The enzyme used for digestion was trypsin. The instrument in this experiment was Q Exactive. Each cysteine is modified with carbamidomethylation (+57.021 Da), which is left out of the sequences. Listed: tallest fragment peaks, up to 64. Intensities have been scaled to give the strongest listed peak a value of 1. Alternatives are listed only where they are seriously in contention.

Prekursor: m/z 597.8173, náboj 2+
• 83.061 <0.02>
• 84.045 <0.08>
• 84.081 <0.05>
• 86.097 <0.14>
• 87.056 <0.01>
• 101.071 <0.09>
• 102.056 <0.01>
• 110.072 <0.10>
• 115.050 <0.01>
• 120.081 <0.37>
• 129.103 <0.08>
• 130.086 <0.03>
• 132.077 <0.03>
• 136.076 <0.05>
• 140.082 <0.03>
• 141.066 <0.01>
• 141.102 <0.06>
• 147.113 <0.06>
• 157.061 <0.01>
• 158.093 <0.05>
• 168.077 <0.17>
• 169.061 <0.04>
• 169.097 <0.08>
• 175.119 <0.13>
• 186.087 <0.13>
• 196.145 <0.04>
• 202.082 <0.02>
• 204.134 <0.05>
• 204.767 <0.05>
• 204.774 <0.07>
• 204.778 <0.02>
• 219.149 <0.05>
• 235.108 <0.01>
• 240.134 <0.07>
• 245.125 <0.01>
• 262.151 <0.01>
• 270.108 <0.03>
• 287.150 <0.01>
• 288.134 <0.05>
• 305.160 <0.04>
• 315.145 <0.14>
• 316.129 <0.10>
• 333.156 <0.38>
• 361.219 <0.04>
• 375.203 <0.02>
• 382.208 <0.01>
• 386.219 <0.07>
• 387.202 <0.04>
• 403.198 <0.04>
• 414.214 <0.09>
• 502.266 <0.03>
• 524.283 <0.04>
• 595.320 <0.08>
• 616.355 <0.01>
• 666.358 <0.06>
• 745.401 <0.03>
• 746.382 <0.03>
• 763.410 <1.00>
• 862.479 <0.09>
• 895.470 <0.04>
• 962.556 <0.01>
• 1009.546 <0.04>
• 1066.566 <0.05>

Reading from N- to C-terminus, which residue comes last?
Residue: arginine (R).

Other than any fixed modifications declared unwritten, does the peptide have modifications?
Modifications to report: none.

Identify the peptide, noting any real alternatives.
1. QGFVPAAYVSR [99%]

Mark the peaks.
84.045 Q-NH3 immonium, 101.071 a1+, 120.081 F immonium, 136.076 Y immonium, 141.102 internal PA-CO, 158.093 a2+, 168.077 b2-H2O+, 169.061 b2-NH3+, 169.097 internal PA, 175.119 y1+, 186.087 b2+, 235.108 internal AY, 240.134 internal PAA, 245.125 y2-NH3+, 262.151 y2+, 305.160 a3+, 315.145 b3-H2O+, 316.129 b3-NH3+, 333.156 b3+, 361.219 y3+, 382.208 y7++, 403.198 internal PAAY, 414.214 b4-H2O+, 502.266 internal PAAYV, 524.283 y4+, 595.320 y5+, 666.358 y6+, 745.401 y7-H2O+, 746.382 y7-NH3+, 763.410 y7+, 862.479 y8+, 1009.546 y9+, 1066.566 y10+

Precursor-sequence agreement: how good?
The theoretical value, m/z 597.8169, yields a relative error of +0.6 ppm.

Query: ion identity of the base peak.
Ion y7+ is the peak at m/z 763.410: the last 7 residues (PAAYVSR), charge 1+.

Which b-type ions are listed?
b2 and b3.